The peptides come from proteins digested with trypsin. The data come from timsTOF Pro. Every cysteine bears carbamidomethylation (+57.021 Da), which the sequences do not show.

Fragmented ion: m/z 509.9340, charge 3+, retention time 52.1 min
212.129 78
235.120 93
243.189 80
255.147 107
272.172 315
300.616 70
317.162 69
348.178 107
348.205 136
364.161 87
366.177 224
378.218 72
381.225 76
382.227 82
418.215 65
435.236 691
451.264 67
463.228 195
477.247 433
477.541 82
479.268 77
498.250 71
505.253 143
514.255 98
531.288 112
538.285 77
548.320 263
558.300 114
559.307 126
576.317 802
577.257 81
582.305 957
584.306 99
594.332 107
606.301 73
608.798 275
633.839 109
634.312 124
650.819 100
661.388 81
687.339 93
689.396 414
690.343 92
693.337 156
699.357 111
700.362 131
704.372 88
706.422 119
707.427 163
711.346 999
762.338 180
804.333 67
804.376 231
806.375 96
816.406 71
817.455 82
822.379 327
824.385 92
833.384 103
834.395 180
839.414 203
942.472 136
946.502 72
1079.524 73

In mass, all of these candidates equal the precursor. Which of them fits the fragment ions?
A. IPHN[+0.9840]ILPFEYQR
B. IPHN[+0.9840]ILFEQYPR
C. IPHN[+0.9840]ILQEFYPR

C fits best. Per candidate, the matched b and y ions number 5 for A, 7 for B and 11 for C.

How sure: 0.98
Annotated peaks:
y5: 711.346
y4: 582.305
b5: 576.317
y3: 435.236
b6: 689.396
y6-NH3: 822.379
y2: 272.172
a5: 548.320
int HN[+0.9840]I: 366.177
y6: 839.414
b4: 463.228
y5-H2O: 693.337
b3: 348.205
b5-H2O: 558.300
y11-NH3++: 699.357
y2-NH3: 255.147
y10-NH3++: 650.819
int PH: 235.120
int PHN[+0.9840]ILQ: 704.372
b7: 817.455
b9-H2O++: 538.285
b8: 946.502
y3-NH3: 418.215